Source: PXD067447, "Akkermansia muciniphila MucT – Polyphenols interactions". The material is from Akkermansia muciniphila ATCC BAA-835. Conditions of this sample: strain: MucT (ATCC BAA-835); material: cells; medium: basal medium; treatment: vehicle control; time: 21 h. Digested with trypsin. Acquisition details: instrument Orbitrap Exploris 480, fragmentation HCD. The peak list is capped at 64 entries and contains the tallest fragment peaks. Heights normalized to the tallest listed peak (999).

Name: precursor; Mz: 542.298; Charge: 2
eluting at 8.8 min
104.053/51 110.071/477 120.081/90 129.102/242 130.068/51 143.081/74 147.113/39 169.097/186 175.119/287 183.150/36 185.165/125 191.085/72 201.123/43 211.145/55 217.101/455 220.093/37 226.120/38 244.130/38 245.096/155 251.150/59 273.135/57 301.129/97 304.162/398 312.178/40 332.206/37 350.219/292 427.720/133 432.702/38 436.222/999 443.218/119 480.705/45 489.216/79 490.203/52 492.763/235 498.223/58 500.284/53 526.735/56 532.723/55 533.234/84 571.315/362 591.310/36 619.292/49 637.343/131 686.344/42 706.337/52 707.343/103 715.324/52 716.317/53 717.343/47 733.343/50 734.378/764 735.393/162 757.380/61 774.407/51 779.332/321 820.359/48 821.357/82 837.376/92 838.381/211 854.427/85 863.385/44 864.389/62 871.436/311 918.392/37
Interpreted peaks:
| m/z | ion |
|---|---|
| 175.12 | y1 |
| 312.18 | y2 |
| 443.22 | y3 |
| 571.32 | y4 |
| 734.38 | y5 |
| 871.44 | y6 |
| 436.22 | y6 2+ |
| 492.76 | y7 2+ |
| 350.22 | b3 |
| 332.21 | b3-H2O |
| 185.17 | a2 |
| 251.15 | LH internal |
| 273.14 | HY-CO internal |
| 301.13 | HY internal |
| 104.05 | immonium M |
| 110.07 | immonium H |
Top hit: VLHYKMHR (99%)
PTMs: none | Chemical formula: C49H78N16O10S | Theoretical neutral mass: 1082.5808 Da | Matched intensity: 49% | Bond coverage: 7 of 7 | From protein: Transcriptional regulator, NifA subfamily, Fis Family (Amuc_0366, B2UMZ9) | Measured neutral mass: 1082.581 Da